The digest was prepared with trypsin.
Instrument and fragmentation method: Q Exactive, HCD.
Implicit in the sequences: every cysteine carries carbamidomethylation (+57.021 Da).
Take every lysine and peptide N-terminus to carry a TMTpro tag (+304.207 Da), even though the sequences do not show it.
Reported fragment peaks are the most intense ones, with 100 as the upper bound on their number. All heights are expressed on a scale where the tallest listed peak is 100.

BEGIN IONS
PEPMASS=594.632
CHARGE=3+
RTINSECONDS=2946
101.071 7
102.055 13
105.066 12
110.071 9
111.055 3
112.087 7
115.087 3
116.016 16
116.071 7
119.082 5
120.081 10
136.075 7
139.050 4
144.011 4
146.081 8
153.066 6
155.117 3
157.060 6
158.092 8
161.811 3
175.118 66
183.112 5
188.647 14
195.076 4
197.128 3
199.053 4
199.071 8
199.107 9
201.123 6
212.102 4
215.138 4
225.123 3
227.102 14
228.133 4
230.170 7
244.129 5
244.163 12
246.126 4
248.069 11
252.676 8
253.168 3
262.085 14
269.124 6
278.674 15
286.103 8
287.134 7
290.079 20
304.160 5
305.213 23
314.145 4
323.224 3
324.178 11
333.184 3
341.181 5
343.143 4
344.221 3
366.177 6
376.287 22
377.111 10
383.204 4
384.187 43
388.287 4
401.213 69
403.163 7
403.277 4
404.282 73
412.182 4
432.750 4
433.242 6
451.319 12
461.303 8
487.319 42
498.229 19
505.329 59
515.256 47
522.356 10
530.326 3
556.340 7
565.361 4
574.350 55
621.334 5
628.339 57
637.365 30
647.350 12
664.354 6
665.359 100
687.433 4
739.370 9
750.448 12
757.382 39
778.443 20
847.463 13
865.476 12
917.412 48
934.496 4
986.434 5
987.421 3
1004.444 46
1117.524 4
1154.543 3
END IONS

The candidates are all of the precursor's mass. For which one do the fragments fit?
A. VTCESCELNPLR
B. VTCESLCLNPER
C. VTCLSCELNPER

C, namely VTCLSCELNPER.

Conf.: secure
Matched peaks:
m/z 102.06: imm E
m/z 112.09: imm R-NH3
m/z 158.09: y_1-NH3
m/z 175.12: y_1
m/z 183.11: internal LS-H2O
m/z 199.11: internal PE-CO
m/z 201.12: internal LS
m/z 212.10: internal NP
m/z 227.10: internal PE
m/z 228.13: internal LN
m/z 248.07: internal SC
m/z 262.09: internal TC
m/z 287.13: y_2-NH3
m/z 290.08: internal CE
m/z 304.16: y_2
m/z 305.21: tag ion
m/z 376.29: a_1
m/z 377.11: internal SCE
m/z 383.20: y_3-H2O
m/z 384.19: y_3-NH3
m/z 401.21: y_3
m/z 403.16: internal CEL
m/z 404.28: b_1
m/z 487.32: b_2-H2O
m/z 498.23: y_4-NH3
m/z 505.33: b_2
m/z 515.26: y_4
m/z 628.34: y_5
m/z 637.37: a_3
m/z 647.35: b_3-H2O
m/z 665.36: b_3
m/z 739.37: y_6-H2O
m/z 750.45: a_4
m/z 757.38: y_6
m/z 778.44: b_4
m/z 847.46: b_5-H2O
m/z 865.48: b_5
m/z 917.41: y_7
m/z 986.43: y_8-H2O
m/z 987.42: y_8-NH3
m/z 1004.44: y_8
m/z 1117.52: y_9
m/z 1154.54: b_7